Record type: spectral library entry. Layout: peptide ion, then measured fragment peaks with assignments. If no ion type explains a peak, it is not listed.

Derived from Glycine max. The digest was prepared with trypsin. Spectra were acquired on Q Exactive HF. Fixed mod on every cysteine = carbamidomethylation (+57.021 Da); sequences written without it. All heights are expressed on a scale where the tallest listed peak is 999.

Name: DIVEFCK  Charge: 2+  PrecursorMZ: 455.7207
(72.082,420) <imm(V)>
(84.045,60) <imm(E-H2O)>
(84.081,163) <imm(K-NH3)>
(86.097,755) <imm(L/I)>
(88.040,93) <a1>
(101.108,25) <imm(K)>
(102.055,52) <imm(E)>
(120.081,321) <imm(F)>
(129.102,202) <y1-H2O>
(130.086,80) <y1-NH3>
(133.044,98) <imm(C(cam))>
(147.113,162) <y1>
(201.123,999) <a2>
(229.118,204) <b2>
(289.133,28) <y2-H2O>
(307.144,175) <y2>
(308.107,44) <internal FC>
(376.186,23) <internal VEF>
(565.241,30) <y4-H2O>
(583.257,65) <y4>
(682.319,97) <y5>
Probability correct: 0.90

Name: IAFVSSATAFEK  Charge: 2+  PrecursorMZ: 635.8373
(102.055,23) <imm(E)>
(120.081,999) <imm(F)>
(129.102,82) <y1-H2O>
(130.086,39) <y1-NH3>
(147.113,88) <y1>
(157.133,348) <a2>
(159.113,19) <internal VS-CO>
(173.092,18) <internal AT>
(185.128,529) <b2>
(187.108,33) <internal VS>
(191.118,72) <internal AF-CO>
(219.114,117) <internal AF>
(219.149,383) <internal FV-CO>
(247.144,81) <internal FV>
(258.144,48) <y2-H2O>
(276.155,79) <y2>
(277.118,29) <internal FE>
(318.181,30) <internal AFV>
(320.160,20) <internal TAF>
(332.196,249) <b3>
(334.176,28) <internal FVS>
(347.154,21) <internal SSAT>
(423.223,168) <y3>
(494.260,92) <y4>
(595.308,108) <y5>
(666.344,65) <y6>
(753.377,112) <y7>
(822.394,41) <y8-H2O>
(840.408,566) <y8>
(939.476,193) <y9>
(1086.545,128) <y10>
(1157.584,67) <y11>
Probability correct: 0.99

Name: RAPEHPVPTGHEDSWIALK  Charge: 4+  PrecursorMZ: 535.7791
(147.113,392) <y1>
(159.092,263) <imm(W)>
(228.145,76) <b2>
(238.118,86) <internal PTG-H2O>
(256.129,73) <internal PTG>
(260.196,216) <y2>
(296.154,82) <b5++>
(331.234,262) <y3>
(426.246,280) <a4>
(444.319,79) <y4>
(454.240,937) <b4>
(522.228,62) <internal PTGHE>
(563.303,247) <a5>
(589.305,77) <internal PVPTGH>
(591.299,999) <b5>
(637.256,142) <internal PTGHED>
(677.346,77) <y12++>
(717.425,75) <y6>
(759.426,69) <a7>
(787.419,233) <b7>
(832.457,88) <y7>
(961.499,71) <y8>
Probability correct: 0.99

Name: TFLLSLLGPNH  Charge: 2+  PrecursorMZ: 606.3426
(86.097,682) <imm(L/I)>
(87.056,54) <imm(N)>
(110.072,128) <imm(H)>
(120.081,316) <imm(F)>
(127.087,32) <internal GP-CO>
(155.081,28) <internal GP>
(156.077,270) <y1>
(173.128,57) <internal LS-CO>
(199.180,75) <internal LL-CO>
(201.122,74) <internal LS>
(212.103,32) <internal PN>
(221.128,999) <a2>
(227.175,55) <internal LL>
(233.164,37) <internal FL-CO>
(249.123,730) <b2>
(252.108,16) <y2-H2O>
(261.159,45) <internal FL>
(269.124,42) <internal GPN>
(270.118,51) <y2>
(296.195,50) <internal LLS-H2O>
(314.206,41) <internal LLS>
(344.196,26) <b3-H2O>
(349.161,49) <y3-H2O>
(350.145,37) <y3-NH3>
(362.206,154) <b3>
(367.171,212) <y3>
(406.183,30) <y4-H2O>
(407.167,55) <y4-NH3>
(424.193,458) <y4>
(520.252,33) <y5-NH3>
(537.277,177) <y5>
(544.309,28) <b5-H2O>
(650.363,66) <y6>
(720.368,29) <y7-NH3>
(737.392,173) <y7>
(963.559,66) <y9>
Probability correct: 0.99

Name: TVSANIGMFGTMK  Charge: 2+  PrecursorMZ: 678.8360
(104.053,42) <imm(M)>
(120.081,89) <imm(F)>
(129.102,104) <y1-H2O>
(130.086,35) <y1-NH3>
(131.081,53) <internal SA-CO>
(147.113,72) <y1>
(159.076,56) <internal SA>
(173.128,999) <a2>
(186.087,18) <internal AN>
(187.107,20) <internal VS>
(200.139,41) <internal NI-CO>
(201.123,265) <b2>
(228.134,23) <internal NI>
(270.145,55) <b3-H2O>
(273.119,78) <internal SAN>
(278.153,68) <y2>
(285.155,18) <internal NIG>
(288.157,50) <b3>
(306.144,22) <internal FGT>
(341.182,30) <b4-H2O>
(379.201,31) <y3>
(386.203,15) <internal SANI>
(418.213,28) <y4-H2O>
(436.223,91) <y4>
(455.222,14) <b5-H2O>
(456.209,17) <b5-NH3>
(473.230,14) <b5>
(565.278,14) <y5-H2O>
(583.290,103) <y5>
(714.329,40) <y6>
(753.338,20) <y7-H2O>
(771.352,250) <y7>
(884.439,56) <y8>
(998.477,51) <y9>
(1069.518,29) <y10>
(1139.517,18) <y11-NH3>
(1156.548,143) <y11>
Probability correct: 0.99

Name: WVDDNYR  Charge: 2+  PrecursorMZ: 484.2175
(72.082,999) <imm(V)>
(87.056,114) <imm(N)>
(136.076,976) <imm(Y)>
(158.093,49) <y1-NH3>
(159.091,371) <imm(W)>
(175.119,519) <y1>
(258.160,147) <a2>
(338.180,50) <y2>
(452.227,58) <y3>
(567.249,126) <y4>
(682.275,208) <y5>
(781.344,126) <y6>
Probability correct: 0.99